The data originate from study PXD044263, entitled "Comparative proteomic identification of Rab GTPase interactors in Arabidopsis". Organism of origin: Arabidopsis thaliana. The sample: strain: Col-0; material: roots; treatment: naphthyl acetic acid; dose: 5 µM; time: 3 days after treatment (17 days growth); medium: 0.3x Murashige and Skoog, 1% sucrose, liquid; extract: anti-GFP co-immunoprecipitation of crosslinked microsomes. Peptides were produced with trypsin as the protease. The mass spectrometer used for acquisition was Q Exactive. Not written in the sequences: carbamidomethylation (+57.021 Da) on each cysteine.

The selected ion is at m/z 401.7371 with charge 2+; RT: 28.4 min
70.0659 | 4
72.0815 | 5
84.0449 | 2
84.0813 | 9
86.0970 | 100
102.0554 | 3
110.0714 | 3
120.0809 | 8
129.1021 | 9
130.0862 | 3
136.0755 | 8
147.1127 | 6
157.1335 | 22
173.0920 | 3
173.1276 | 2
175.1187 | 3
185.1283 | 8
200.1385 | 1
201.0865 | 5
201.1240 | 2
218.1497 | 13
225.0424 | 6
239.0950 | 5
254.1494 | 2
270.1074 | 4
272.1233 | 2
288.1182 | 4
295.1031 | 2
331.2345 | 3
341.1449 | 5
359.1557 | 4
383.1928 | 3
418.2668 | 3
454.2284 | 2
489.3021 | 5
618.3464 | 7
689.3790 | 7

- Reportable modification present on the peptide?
  No.

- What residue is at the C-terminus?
  Lysine, written K.

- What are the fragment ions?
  {"147.1127": "y1 +K", "218.1497": "y2 +A", "331.2345": "y3 +I", "418.2668": "y4 +S", "489.3021": "y5 +A", "618.3464": "y6 +E", "689.3790": "y7 +A", "185.1283": "b2 +LA", "129.1021": "y1-H2O", "130.0862": "y1-NH3", "200.1385": "y2-H2O", "201.1240": "y2-NH3", "454.2284": "b5-H2O", "157.1335": "a2", "173.0920": "int AE-CO", "201.0865": "int AE", "270.1074": "int EAS-H2O", "272.1233": "int AEA", "288.1182": "int EAS", "359.1557": "int AEAS", "84.0449": "immonium E-H2O", "84.0813": "immonium K-NH3", "86.0970": "immonium L/I", "102.0554": "immonium E"}

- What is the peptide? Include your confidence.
  LAEASIAK [firm]

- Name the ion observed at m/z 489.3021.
  The identity of the m/z 489.3021 peak is y5: the last 5 residues (ASIAK), charge 1+.

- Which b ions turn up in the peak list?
  b2.